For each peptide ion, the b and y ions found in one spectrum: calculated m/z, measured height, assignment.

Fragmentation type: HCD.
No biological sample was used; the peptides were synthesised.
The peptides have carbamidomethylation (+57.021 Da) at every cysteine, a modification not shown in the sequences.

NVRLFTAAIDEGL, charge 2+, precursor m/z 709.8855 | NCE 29
1. mz:132.102 int:370 y1
2. mz:189.123 int:340 y2
3. mz:214.119 int:100 b2
4. mz:318.166 int:100 y3
5. mz:370.220 int:50 b3
6. mz:401.732 int:110 b7++
7. mz:433.193 int:190 y4
8. mz:437.251 int:250 b8++
9. mz:483.304 int:60 b4
10. mz:493.793 int:120 b9++
11. mz:551.306 int:110 b10++
12. mz:630.372 int:190 b5
13. mz:644.338 int:120 b12++
14. mz:652.864 int:70 y12++
15. mz:731.420 int:150 b6
16. mz:802.457 int:450 b7
17. mz:873.494 int:1000 b8
18. mz:986.578 int:780 b9
19. mz:1101.605 int:620 b10
20. mz:1230.648 int:210 b11
21. mz:1287.669 int:160 b12

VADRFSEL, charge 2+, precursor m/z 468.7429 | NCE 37
1. mz:132.102 int:450 y1
2. mz:171.113 int:190 b2
3. mz:261.145 int:20 y2
4. mz:286.140 int:20 b3
5. mz:348.177 int:10 y3
6. mz:419.209 int:20 y7++
7. mz:442.241 int:240 b4
8. mz:495.245 int:10 y4
9. mz:589.309 int:60 b5
10. mz:651.346 int:290 y5
11. mz:676.341 int:160 b6
12. mz:766.373 int:480 y6
13. mz:805.384 int:210 b7
14. mz:837.410 int:1000 y7

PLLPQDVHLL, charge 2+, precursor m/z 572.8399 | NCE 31
1. mz:132.102 int:120 y1
2. mz:211.144 int:1000 b2
3. mz:245.186 int:50 y2
4. mz:324.228 int:180 b3
5. mz:382.245 int:200 y3
6. mz:411.229 int:150 y7++
7. mz:450.751 int:160 b8++
8. mz:467.771 int:50 y8++
9. mz:481.313 int:80 y4
10. mz:763.435 int:50 b7
11. mz:821.452 int:840 y7
12. mz:934.536 int:210 y8
13. mz:1047.620 int:80 y9

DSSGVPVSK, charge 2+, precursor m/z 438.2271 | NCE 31
1. mz:147.113 int:50 y1
2. mz:203.066 int:140 b2
3. mz:215.637 int:30 y4++
4. mz:234.145 int:340 y2
5. mz:333.213 int:50 y3
6. mz:347.120 int:30 b4
7. mz:430.266 int:1000 y4
8. mz:529.334 int:60 y5
9. mz:586.356 int:220 y6
10. mz:673.388 int:340 y7

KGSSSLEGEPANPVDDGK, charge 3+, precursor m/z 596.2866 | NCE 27
1. mz:204.134 int:90 y2
2. mz:315.658 int:180 y6++
3. mz:319.161 int:60 y3
4. mz:345.177 int:30 b7++
5. mz:372.680 int:100 y7++
6. mz:373.688 int:40 b8++
7. mz:434.188 int:60 y4
8. mz:438.209 int:70 b9++
9. mz:447.220 int:30 b5
10. mz:456.725 int:920 y9++
11. mz:486.735 int:100 b10++
12. mz:522.254 int:30 b11++
13. mz:533.257 int:50 y5
14. mz:560.304 int:120 b6
15. mz:579.275 int:50 b12++
16. mz:630.309 int:700 y6
17. mz:689.346 int:270 b7
18. mz:744.352 int:360 y7
19. mz:746.368 int:270 b8
20. mz:815.389 int:130 y8
21. mz:875.411 int:1000 b9
22. mz:912.442 int:520 y9
23. mz:1043.500 int:150 b11
24. mz:1098.506 int:20 y11
25. mz:1157.543 int:60 b12

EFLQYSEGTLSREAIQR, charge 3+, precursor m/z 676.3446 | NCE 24
1. mz:277.118 int:180 b2
2. mz:390.202 int:40 b3
3. mz:430.241 int:20 y7++
4. mz:486.783 int:20 y8++
5. mz:487.299 int:20 y4
6. mz:518.261 int:30 b4
7. mz:537.307 int:10 y9++
8. mz:565.817 int:130 y10++
9. mz:630.339 int:130 y11++
10. mz:673.855 int:660 y12++
11. mz:681.324 int:20 b5
12. mz:755.386 int:1000 y13++
13. mz:819.416 int:510 y14++
14. mz:875.958 int:320 y15++

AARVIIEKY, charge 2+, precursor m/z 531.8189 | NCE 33
1. mz:182.081 int:140 y1
2. mz:256.171 int:10 b5++
3. mz:299.183 int:30 b3
4. mz:310.176 int:180 y2
5. mz:398.251 int:30 b4
6. mz:439.219 int:30 y3
7. mz:511.335 int:250 b5
8. mz:552.303 int:20 y4
9. mz:624.419 int:450 b6
10. mz:753.462 int:1000 b7
11. mz:881.557 int:140 b8